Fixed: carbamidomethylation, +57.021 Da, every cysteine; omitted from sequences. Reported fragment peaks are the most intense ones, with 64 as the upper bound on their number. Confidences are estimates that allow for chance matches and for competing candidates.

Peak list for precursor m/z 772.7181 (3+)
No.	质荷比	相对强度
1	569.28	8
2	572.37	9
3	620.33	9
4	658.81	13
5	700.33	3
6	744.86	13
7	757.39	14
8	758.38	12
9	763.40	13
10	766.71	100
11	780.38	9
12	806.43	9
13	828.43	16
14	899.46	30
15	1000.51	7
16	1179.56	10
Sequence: EVALHRGESAEHTAAHTTATAR - probable, 90%
Modifications: none; Molecular formula: C95H154N34O34; Monoisotopic mass: 2315.1367 Da; Precursor error: -1.8 ppm; Cleavages seen: 6 of 21; Source protein: Mg-dependent cytoplasmic DNase / RNase (tatD, Q88KH9); Neutral mass: 2315.132 Da; Order not shown by the fragments: E1-E11, T17-R22
Labelled peaks: 620.33 (y6) | 757.39 (y7) | 828.43 (y8) | 899.46 (y9) | 1000.51 (y10) | 569.28 (y11++) | 1179.56 (b11) | 658.81 (b12++) | 744.86 (b14++) | 780.38 (b15++) | 700.33 (b13-H2O++) | 766.71 (p-H2O+++)

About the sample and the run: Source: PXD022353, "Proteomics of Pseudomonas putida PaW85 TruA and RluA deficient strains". The sample was obtained from Pseudomonas putida KT2440. Sample conditions: strain: PaW85 (KT2440 isogenic); material: whole cells; genotype: rluA deletion; medium: M9 glucose + casamino acids; time: mid-log phase. Digestion enzyme: trypsin. Instrument of acquisition: LTQ Orbitrap XL.